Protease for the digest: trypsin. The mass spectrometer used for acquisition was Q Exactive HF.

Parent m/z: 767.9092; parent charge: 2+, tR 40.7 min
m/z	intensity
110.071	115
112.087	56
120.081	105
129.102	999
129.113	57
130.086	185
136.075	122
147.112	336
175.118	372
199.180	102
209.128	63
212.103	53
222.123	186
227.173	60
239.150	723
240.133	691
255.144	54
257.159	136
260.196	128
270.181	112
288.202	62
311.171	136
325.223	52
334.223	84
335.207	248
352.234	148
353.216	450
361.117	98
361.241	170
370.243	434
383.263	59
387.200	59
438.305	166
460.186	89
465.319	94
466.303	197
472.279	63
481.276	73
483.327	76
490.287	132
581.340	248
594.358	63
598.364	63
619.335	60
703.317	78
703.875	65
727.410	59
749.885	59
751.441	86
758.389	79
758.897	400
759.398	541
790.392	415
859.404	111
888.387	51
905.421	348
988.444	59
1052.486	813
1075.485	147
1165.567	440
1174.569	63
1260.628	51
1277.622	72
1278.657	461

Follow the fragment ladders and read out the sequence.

In neutral form, the 2+ precursor at m/z 767.9092 has a mass of 1533.804 Da.

Take water plus a proton (19.018) as the start and read the y series from the C-terminus:
y1 147.112: +128.094 = K
y2 260.196: +113.084 = L/I
y3 361.241: +101.045 = T
y4 490.287: +129.046 = E
y5 619.335: +129.048 = E
y7 790.392: +171.057 = maybe G + N; order not shown
y8 905.421: +115.029 = D
y9 1052.486: +147.065 = F
y10 1165.567: +113.081 = L/I
y11 1278.657: +113.090 = L/I
Gap between the last y ion and the whole peptide (MH+): 256.15 = maybe K + Q; order not shown

b ladder, starting at 1.007 for a proton, read from the N-terminus:
b2 257.159: +256.152 = maybe K + Q; order not shown
b3 370.243: +113.084 = L/I
b4 483.327: +113.084 = L/I
b 1174.569: +691.242 = a stretch of undetermined residues
Spacing between the final b ion and MH+ minus water: 342.23 = a stretch of undetermined residues

Partial sequence: [256.152]LLFD[171.057]EETLK. L = Leu or Ile.

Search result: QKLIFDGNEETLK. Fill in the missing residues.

QK accounts for the 256.152 gap (calc. 256.154).
GN accounts for the 171.057 gap (calc. 171.064).
Whole peptide: calculated 1533.804 Da, measured 1533.804.

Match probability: 0.99
Marked peaks: 129.102 y1-18, 1052.486 y9, 239.150 b2-18, 240.133 b2-17, 759.398 precursor-17^2, 1278.657 y11, 353.216 b3-17, 1165.567 y10, 370.243 b3, 790.392 y7, 758.897 precursor-18^2, 905.421 y8, 147.112 y1, 466.303 b4-17, 130.086 y1-17, 361.241 y3, 352.234 b3-18, 257.159 b2, 490.287 y4, 260.196 y2, 120.081 Imm-F, 199.180 int(LI-28), 465.319 b4-18, 483.327 b4, 703.875 y12^2, 472.279 y4-18, 1174.569 b10, 227.173 int(LI), 619.335 y5, 727.410 b6-18, 888.387 y8-17, 1260.628 y11-18